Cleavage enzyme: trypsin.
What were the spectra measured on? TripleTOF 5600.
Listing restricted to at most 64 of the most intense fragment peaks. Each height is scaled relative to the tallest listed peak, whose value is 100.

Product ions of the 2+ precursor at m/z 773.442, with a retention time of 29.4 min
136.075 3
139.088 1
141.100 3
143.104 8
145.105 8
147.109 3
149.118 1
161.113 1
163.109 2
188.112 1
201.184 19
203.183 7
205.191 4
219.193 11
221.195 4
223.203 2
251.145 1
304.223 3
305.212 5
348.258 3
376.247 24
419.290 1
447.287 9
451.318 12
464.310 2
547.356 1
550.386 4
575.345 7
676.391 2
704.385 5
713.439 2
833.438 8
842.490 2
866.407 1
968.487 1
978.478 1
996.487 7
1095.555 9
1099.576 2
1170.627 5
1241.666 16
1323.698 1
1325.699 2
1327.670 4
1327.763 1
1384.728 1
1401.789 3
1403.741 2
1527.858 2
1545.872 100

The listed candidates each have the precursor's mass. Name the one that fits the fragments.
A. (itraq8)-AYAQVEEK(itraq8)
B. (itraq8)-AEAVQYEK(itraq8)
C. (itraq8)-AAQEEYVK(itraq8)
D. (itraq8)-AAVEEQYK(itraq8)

Option: C; peptide: (itraq8)-AAQEEYVK(itraq8). Matched b and y ions by option: 4 for A, 4 for B, 13 for C and 6 for D.

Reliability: 99%
Explained peaks: 136.075 imm(Y); 305.212 whole tag; 348.258 a(1); 376.247 b(1); 419.290 a(2); 447.287 b(2); 451.318 y(1); 547.356 a(3); 550.386 y(2); 575.345 b(3); 676.391 a(4); 704.385 b(4); 713.439 y(3); 833.438 b(5); 842.490 y(4); 978.478 b(6)-H2O; 996.487 b(6); 1095.555 b(7); 1099.576 y(6); 1170.627 y(7); 1545.872 precursor